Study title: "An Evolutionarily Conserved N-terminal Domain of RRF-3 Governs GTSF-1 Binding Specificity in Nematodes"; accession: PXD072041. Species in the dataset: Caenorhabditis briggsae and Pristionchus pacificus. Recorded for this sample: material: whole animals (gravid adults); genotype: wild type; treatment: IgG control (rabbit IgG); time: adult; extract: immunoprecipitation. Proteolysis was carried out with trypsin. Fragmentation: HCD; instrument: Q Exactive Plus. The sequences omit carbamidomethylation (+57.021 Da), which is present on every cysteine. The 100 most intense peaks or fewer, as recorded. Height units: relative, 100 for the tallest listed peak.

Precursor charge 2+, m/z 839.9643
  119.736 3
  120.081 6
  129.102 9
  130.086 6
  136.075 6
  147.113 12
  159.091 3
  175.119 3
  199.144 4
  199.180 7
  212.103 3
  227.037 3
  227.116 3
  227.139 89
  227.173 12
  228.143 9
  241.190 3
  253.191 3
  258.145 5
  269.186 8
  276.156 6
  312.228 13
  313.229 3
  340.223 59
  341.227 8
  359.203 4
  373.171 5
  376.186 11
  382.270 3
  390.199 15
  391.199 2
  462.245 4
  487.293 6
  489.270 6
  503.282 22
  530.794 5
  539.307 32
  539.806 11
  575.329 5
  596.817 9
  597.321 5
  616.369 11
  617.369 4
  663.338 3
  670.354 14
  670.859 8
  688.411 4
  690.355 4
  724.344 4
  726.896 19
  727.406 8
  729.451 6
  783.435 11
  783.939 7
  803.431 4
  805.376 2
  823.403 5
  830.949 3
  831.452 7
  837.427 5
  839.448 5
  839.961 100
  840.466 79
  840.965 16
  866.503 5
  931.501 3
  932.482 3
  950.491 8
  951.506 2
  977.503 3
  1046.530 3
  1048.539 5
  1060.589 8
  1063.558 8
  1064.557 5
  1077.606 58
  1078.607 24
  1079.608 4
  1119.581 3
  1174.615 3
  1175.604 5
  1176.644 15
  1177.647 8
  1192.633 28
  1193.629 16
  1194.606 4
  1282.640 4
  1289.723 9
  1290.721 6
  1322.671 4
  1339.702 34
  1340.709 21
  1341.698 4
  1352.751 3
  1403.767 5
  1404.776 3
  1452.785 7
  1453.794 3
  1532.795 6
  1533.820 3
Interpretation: (ac)-ALLFDPNHLILNEK
Probability: 99%
Calculated monoisotopic mass: 1677.9090 Da | Mass error: +3.0 ppm | Intensity explained: 86% | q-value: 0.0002 | Species: Pristionchus pacificus
Annotated peaks: 120.081 imm. F, 129.102 y(1)-H2O, 130.086 y(1)-NH3, 147.113 y(1), 199.144 a(2), 212.103 int. PN, 227.139 b(2), 228.143 b(2) M+1, 258.145 y(2)-H2O, 276.156 y(2), 312.228 a(3), 313.229 a(3) M+1, 340.223 b(3), 341.227 b(3) M+1, 373.171 y(3)-NH3, 376.186 int. LFD, 390.199 y(3), 391.199 y(3) M+1, 462.245 int. PNHL, 487.293 b(4), 489.270 int. LLFD, 503.282 y(4), 530.794 y(9)-NH3++, 539.307 y(9)++, 539.806 y(9)++ M+1, 575.329 int. PNHLI, 596.817 y(10)++, 597.321 y(10)++ M+1, 616.369 y(5), 617.369 y(5) M+1, 670.354 y(11)++, 670.859 y(11)++ M+1, 688.411 int. PNHLIL, 726.896 y(12)++, 729.451 y(6), 783.435 y(13)++, 783.939 y(13)++ M+1, 831.452 prec-NH3++, 839.961 prec++, 840.466 prec++ M+1, 840.965 prec++ M+2, 866.503 y(7), 1046.530 b(9)-NH3, 1060.589 y(9)-NH3, 1063.558 b(9), 1064.557 b(9) M+1, 1077.606 y(9), 1078.607 y(9) M+1, 1079.608 y(9) M+2, 1174.615 y(10)-H2O, 1175.604 y(10)-NH3, 1176.644 b(10), 1177.647 b(10) M+1, 1192.633 y(10), 1193.629 y(10) M+1, 1289.723 b(11), 1290.721 b(11) M+1, 1322.671 y(11)-NH3, 1339.702 y(11), 1340.709 y(11) M+1, 1403.767 b(12), 1404.776 b(12) M+1, 1452.785 y(12), 1453.794 y(12) M+1